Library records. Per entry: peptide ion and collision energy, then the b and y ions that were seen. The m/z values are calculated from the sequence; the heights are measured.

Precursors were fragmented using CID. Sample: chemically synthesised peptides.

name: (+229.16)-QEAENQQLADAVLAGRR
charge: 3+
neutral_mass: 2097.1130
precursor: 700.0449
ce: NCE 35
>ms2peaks
(230.143,4) y(4)++
(286.685,4) y(5)++
(336.219,3) y(6)++
(358.229,7) b(1)
(371.738,100) y(7)++
(388.242,4) y(3)
(429.251,4) y(8)++
(459.279,8) y(4)
(464.770,3) y(9)++
(487.271,17) b(2)
(521.312,9) y(10)++
(558.308,15) b(3)
(572.363,9) y(5)
(649.370,2) y(12)++
(671.431,7) y(6)
(687.351,23) b(4)
(706.392,6) y(13)++
(742.468,10) y(7)
(770.913,3) y(14)++
(801.394,8) b(5)
(806.432,24) y(15)++
(857.495,4) y(8)
(870.953,8) y(16)++
(928.532,4) y(9)
(929.453,12) b(6)
(962.508,42) b(16)++
(1041.616,3) y(10)
(1057.511,8) b(7)
(1170.595,3) b(8)
(1241.632,2) b(9)
(1356.659,25) b(10)
(1427.696,1) b(11)

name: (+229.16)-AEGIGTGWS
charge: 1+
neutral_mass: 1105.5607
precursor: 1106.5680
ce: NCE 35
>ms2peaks
(430.250,37) b(2)
(487.271,43) b(3)
(600.355,59) b(4)
(620.304,1) y(6)
(657.377,35) b(5)
(677.325,1) y(7)
(758.425,42) b(6)
(806.368,3) y(8)
(815.446,66) b(7)
(1001.525,100) b(8)

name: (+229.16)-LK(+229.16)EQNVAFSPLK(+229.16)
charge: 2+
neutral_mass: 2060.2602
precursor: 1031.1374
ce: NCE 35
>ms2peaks
(343.254,4) b(1)
(376.276,52) y(1)
(489.360,6) y(2)
(585.866,19) b(6)++
(586.413,100) y(3)
(621.385,17) b(7)++
(673.445,75) y(4)
(681.385,4) y(10)++
(694.919,12) b(8)++
(700.512,48) b(2)
(738.435,15) b(9)++
(786.961,6) b(10)++
(820.513,42) y(5)
(829.555,56) b(3)
(843.503,12) b(11)++
(860.014,33) y(11)++
(891.550,60) y(6)
(957.613,21) b(4)
(990.619,23) y(7)
(1071.656,48) b(5)
(1104.661,15) y(8)
(1170.725,58) b(6)
(1232.720,21) y(9)
(1241.762,54) b(7)
(1361.763,21) y(10)
(1388.830,71) b(8)
(1475.862,67) b(9)
(1685.999,25) b(11)
(1719.021,6) y(11)

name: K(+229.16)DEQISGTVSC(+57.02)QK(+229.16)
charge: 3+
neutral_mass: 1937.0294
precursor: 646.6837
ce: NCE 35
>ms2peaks
(332.686,5) y(3)++
(365.700,4) b(4)++
(376.276,44) y(1)
(422.242,12) b(5)++
(425.736,5) y(5)++
(465.758,10) b(6)++
(473.292,7) b(2)
(476.260,11) y(6)++
(494.269,3) b(7)++
(504.334,40) y(2)
(504.771,16) y(7)++
(544.793,15) b(8)++
(548.287,11) y(8)++
(594.327,58) b(9)++
(602.335,6) b(3)
(604.829,5) y(9)++
(664.365,30) y(3)
(668.858,2) y(10)++
(717.858,22) b(11)++
(730.393,12) b(4)
(733.380,5) y(11)++
(751.397,100) y(4)
(781.888,44) b(12)++
(790.893,2) y(12)++
(843.477,13) b(5)
(850.465,11) y(5)
(930.509,8) b(6)
(951.513,4) y(6)
(987.531,6) b(7)
(1008.535,5) y(7)
(1088.578,2) b(8)
(1095.567,4) y(8)
(1187.647,4) b(9)
(1274.679,1) b(10)

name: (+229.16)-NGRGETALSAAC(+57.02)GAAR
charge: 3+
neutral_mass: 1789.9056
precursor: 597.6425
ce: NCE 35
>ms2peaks
(175.119,16) y(1)
(246.156,4) y(2)
(267.626,8) y(5)++
(279.172,16) b(3)++
(303.145,4) y(6)++
(307.682,8) b(4)++
(317.193,4) y(3)
(338.663,4) y(7)++
(344.213,8) b(1)
(372.204,48) b(5)++
(374.215,24) y(4)
(382.179,4) y(8)++
(401.235,12) b(2)
(422.727,20) b(6)++
(438.721,8) y(9)++
(458.246,40) b(7)++
(474.240,12) y(10)++
(514.788,48) b(8)++
(524.764,20) y(11)++
(534.245,60) y(5)
(557.336,32) b(3)
(558.304,96) b(9)++
(589.285,100) y(12)++
(605.282,40) y(6)
(614.357,12) b(4)
(617.796,12) y(13)++
(629.341,64) b(11)++
(676.320,52) y(7)
(695.846,32) y(14)++
(709.356,28) b(12)++
(724.357,32) y(15)++
(737.867,56) b(13)++
(743.400,20) b(5)
(763.352,92) y(8)
(773.386,76) b(14)++
(808.904,60) b(15)++
(844.447,8) b(6)
(876.436,24) y(9)
(915.485,8) b(7)
(947.473,16) y(10)
(1048.520,16) y(11)
(1234.584,4) y(13)

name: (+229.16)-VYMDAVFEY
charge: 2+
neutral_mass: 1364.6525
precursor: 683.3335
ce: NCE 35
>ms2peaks
(311.124,8) y(2)
(458.192,26) y(3)
(492.302,1) b(2)
(557.261,4) y(4)
(623.342,4) b(3)
(628.298,1) y(5)
(738.369,1) b(4)
(743.325,1) y(6)
(809.406,12) b(5)
(908.475,100) b(6)
(1037.428,1) y(8)
(1055.543,32) b(7)
(1184.586,8) b(8)

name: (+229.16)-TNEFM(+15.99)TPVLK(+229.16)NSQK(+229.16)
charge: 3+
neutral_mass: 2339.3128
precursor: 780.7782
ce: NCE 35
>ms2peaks
(574.303,50) b(3)
(686.440,100) y(8)++
(705.409,50) y(4)
(884.016,50) y(11)++

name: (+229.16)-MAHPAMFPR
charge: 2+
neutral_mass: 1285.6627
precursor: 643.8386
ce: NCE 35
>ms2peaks
(272.172,8) y(2)
(311.163,3) y(5)++
(333.683,13) b(4)++
(359.689,10) y(6)++
(361.211,38) b(1)
(369.202,26) b(5)++
(419.240,13) y(3)
(428.218,8) y(7)++
(432.248,54) b(2)
(434.722,31) b(6)++
(508.256,10) b(7)++
(550.281,5) y(4)
(556.783,15) b(8)++
(569.307,82) b(3)
(621.318,28) y(5)
(666.359,3) b(4)
(718.370,100) y(6)
(737.397,10) b(5)
(855.429,44) y(7)
(868.437,18) b(6)
(926.466,36) y(8)
(1015.505,28) b(7)
(1112.558,21) b(8)

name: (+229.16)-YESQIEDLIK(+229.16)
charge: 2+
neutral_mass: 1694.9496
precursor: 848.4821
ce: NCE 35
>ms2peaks
(376.276,48) y(1)
(393.234,13) b(1)
(489.360,17) y(2)
(522.276,30) b(2)
(602.444,97) y(3)
(609.308,11) b(3)
(717.471,24) y(4)
(737.367,42) b(4)
(850.451,5) b(5)
(959.597,18) y(6)
(979.493,21) b(6)
(1087.656,4) y(7)
(1094.520,100) b(7)
(1174.688,28) y(8)
(1207.604,27) b(8)
(1303.731,15) y(9)
(1320.688,26) b(9)

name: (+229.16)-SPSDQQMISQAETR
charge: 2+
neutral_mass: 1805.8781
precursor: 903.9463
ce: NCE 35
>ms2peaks
(276.167,8) y(2)
(317.202,19) b(1)
(476.246,6) y(4)
(501.287,2) b(3)
(532.264,2) y(9)++
(604.305,3) y(5)
(616.314,100) b(4)
(691.337,24) y(6)
(744.373,12) b(5)
(745.849,11) y(13)++
(804.421,14) y(7)
(872.431,46) b(6)
(935.461,13) y(8)
(1003.472,19) b(7)
(1063.520,10) y(9)
(1116.556,16) b(8)
(1191.579,81) y(10)
(1203.588,4) b(9)
(1306.606,4) y(11)
(1331.646,4) b(10)
(1393.638,3) y(12)
(1402.683,6) b(11)
(1490.690,33) y(13)
(1531.726,10) b(12)
(1632.774,4) b(13)

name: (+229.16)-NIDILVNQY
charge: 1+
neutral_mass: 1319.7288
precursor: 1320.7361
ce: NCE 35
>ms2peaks
(457.297,8) b(2)
(572.324,82) b(3)
(685.408,56) b(4)
(798.492,99) b(5)
(897.561,100) b(6)
(1011.604,46) b(7)
(1139.662,71) b(8)

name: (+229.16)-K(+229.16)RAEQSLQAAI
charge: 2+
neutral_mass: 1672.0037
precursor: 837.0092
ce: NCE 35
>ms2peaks
(536.337,5) b(5)++
(579.853,6) b(6)++
(587.428,3) b(1)
(636.395,13) b(7)++
(700.425,78) b(8)++
(730.409,1) y(7)
(735.943,70) b(9)++
(743.529,3) b(2)
(771.462,100) b(10)++
(814.566,5) b(3)
(943.609,8) b(4)
(1071.667,3) b(5)
(1086.590,3) y(10)
(1158.700,2) b(6)
(1271.784,6) b(7)
(1399.842,2) b(8)

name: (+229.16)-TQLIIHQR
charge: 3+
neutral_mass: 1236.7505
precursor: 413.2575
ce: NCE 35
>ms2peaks
(175.119,12) y(1)
(220.622,20) y(3)++
(277.164,37) y(4)++
(303.178,22) y(2)
(331.218,6) b(1)
(333.706,16) y(5)++
(390.248,8) y(6)++
(440.236,88) y(3)
(454.277,4) y(7)++
(459.276,45) b(2)
(468.297,33) b(6)++
(532.327,24) b(7)++
(553.320,100) y(4)
(572.361,98) b(3)
(666.405,14) y(5)
(685.445,51) b(4)
(798.529,10) b(5)